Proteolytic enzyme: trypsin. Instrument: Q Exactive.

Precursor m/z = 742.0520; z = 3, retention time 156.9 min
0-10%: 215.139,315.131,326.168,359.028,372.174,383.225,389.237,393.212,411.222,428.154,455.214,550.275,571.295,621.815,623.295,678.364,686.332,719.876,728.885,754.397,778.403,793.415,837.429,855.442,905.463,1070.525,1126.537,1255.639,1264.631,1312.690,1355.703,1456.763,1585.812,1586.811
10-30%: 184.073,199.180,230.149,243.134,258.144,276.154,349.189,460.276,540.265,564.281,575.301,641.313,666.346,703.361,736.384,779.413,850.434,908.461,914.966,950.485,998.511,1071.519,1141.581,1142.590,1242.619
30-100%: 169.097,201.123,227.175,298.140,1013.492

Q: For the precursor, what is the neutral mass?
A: Neutral mass = 3 × (m/z − 1.00728) = 2223.134 Da.

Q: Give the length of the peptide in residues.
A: 19 residues in total.

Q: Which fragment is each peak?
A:
276.154: y2
389.237: y3
460.276: y4
575.301: y5
703.361: y6
850.434: y7
1013.492: y8
1141.581: y9
571.295: y9++
1242.619: y10
621.815: y10++
1355.703: y11
678.364: y11++
1456.763: y12
728.885: y12++
1585.812: y13
793.415: y13++
998.511: y17++
326.168: b3
258.144: y2-H2O
686.332: y6-NH3
719.876: y12-H2O++
905.463: y15-H2O++
201.123: a2
736.384: precursor-NH3+++
169.097: int PA
215.139: int TL
230.149: int TK
243.134: int EI
298.140: int PAE
315.131: int QDA
372.174: int EIE
393.212: int TKY
411.222: int IPAE
540.265: int PAEIE
641.313: int PAEIET
1142.590: y9 isotope
1586.811: y13 isotope

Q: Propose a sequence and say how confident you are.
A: DIPAEIETLTKYFQDAIEK
Probability: 0.99

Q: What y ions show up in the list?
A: y2, y3, y4, y5, y6, y7, y8, y9, y10, y11, y12, y13 and y17.